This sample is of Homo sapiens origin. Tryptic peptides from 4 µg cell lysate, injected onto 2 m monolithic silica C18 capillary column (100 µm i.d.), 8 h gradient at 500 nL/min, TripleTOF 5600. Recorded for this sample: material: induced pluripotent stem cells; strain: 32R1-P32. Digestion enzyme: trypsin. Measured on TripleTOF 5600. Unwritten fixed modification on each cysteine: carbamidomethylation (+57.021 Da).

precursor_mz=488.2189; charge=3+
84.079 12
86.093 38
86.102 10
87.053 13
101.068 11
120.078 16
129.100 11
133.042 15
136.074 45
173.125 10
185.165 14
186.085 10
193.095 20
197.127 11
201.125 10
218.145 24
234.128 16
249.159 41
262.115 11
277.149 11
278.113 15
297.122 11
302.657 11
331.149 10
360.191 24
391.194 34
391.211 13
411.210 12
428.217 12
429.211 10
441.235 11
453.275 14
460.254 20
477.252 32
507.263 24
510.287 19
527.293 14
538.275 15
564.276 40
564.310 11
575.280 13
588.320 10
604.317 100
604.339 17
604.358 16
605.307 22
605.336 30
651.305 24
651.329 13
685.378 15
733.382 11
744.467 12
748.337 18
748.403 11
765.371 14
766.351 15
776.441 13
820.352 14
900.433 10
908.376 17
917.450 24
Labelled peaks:
477.252	y4
564.276	y5
651.305	y6
765.371	y7
391.194	b3
538.275	b4
129.100	y1-H2O
201.125	y2-NH3
748.337	y7-NH3
908.376	y8-NH3
249.159	a2
86.093	imm L/I
120.078	imm F
133.042	imm C(cam)
136.074	imm Y
Peptide call: LYNFCNSSCVAK (prob. 0.99)
Modified residues: only the fixed ones; Elemental formula: C62H95N17O20S2; Precursor error: -2.2 ppm; Bond coverage: 6 of 11; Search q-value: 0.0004; Species: Homo sapiens; Precursor neutral mass: 1461.635 Da